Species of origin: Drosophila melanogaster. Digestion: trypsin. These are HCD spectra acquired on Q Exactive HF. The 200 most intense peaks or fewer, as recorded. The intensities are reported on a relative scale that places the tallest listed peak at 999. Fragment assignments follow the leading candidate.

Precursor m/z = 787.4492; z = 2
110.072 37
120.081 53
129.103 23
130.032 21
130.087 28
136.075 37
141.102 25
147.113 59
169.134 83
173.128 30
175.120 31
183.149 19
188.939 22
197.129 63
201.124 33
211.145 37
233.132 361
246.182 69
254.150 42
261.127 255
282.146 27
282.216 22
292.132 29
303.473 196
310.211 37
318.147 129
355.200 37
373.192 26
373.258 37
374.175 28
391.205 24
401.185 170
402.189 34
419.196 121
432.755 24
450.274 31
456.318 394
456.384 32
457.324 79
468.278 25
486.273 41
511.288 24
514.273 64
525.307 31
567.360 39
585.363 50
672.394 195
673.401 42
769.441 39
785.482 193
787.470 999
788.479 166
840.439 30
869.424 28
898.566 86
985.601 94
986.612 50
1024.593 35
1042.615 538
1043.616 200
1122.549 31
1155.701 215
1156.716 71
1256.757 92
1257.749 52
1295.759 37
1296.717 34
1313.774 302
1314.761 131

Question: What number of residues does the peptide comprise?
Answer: The peptide has 15 residues.

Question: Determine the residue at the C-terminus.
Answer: Lysine, K.

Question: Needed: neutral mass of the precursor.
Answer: 1572.884 Da; that is (m/z − 1.00728) times 2.

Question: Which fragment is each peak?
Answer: {"147.113": "y1 +K", "246.182": "y2 +V", "456.318": "y4 +PL", "585.363": "y5 +E", "672.394": "y6 +S", "785.482": "y7 +L", "898.566": "y8 +L", "985.601": "y9 +S", "1042.615": "y10 +G", "1155.701": "y11 +L", "1256.757": "y12 +T", "1313.774": "y13 +G", "261.127": "b2 +M[Oxidation]L", "318.147": "b3 +G", "419.196": "b4 +T", "129.103": "y1-H2O", "130.087": "y1-NH3", "1024.593": "y10-H2O", "1295.759": "y13-H2O", "197.129": "b2-CH4SO", "254.150": "b3-CH4SO", "355.200": "b4-CH4SO", "401.185": "b4-H2O", "514.273": "b5-H2O", "525.307": "b6-CH4SO", "233.132": "a2", "391.205": "a4", "173.128": "int SL-CO", "183.149": "int PL-CO", "201.124": "int SL", "211.145": "int PL", "310.211": "int PLV", "402.189": "b4-H2O iso1", "457.324": "y4 iso1", "673.401": "y6 iso1", "986.612": "y9 iso1", "1043.616": "y10 iso1"}

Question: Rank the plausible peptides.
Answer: M[Oxidation]LGTLGSLLSEPLVK
Assignment confidence: 0.99
Also possible: none close

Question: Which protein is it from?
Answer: GH12023p (Dmel\CG10286, Q9VI15), residues 518 to 532.